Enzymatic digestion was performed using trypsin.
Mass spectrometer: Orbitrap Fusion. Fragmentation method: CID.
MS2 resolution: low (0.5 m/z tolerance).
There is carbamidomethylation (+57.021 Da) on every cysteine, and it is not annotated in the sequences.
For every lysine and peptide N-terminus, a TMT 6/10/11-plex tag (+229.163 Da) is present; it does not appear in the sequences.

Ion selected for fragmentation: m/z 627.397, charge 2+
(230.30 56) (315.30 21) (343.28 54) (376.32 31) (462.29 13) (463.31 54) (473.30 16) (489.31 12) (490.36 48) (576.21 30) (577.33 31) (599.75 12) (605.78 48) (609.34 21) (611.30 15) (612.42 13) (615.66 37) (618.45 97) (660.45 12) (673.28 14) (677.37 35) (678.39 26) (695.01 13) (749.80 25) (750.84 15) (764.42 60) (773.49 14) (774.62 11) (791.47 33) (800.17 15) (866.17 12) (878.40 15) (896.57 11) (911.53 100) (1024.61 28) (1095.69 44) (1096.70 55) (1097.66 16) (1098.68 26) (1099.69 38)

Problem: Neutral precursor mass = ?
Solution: A neutral mass of 1252.779 Da follows from (m/z − 1.00728) × 2.

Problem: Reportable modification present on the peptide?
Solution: No, nothing to report.

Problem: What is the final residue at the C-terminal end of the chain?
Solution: Lysine, symbol K.

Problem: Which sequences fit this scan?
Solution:
1. LFSTISK - 99%

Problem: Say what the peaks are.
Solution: 315.30 a1; 343.28 b1; 376.32 y1; 462.29 a2; 463.31 y2; 473.30 b2-NH3; 490.36 b2; 576.21 y3; 577.33 b3; 618.45 precursor-H2O(2+); 660.45 b4-H2O or y4-NH3; 677.37 y4; 678.39 b4; 764.42 y5; 773.49 b5-H2O; 791.47 b5; 878.40 b6; 911.53 y6

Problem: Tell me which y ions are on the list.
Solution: y1, y2, y3, y4, y5 and y6.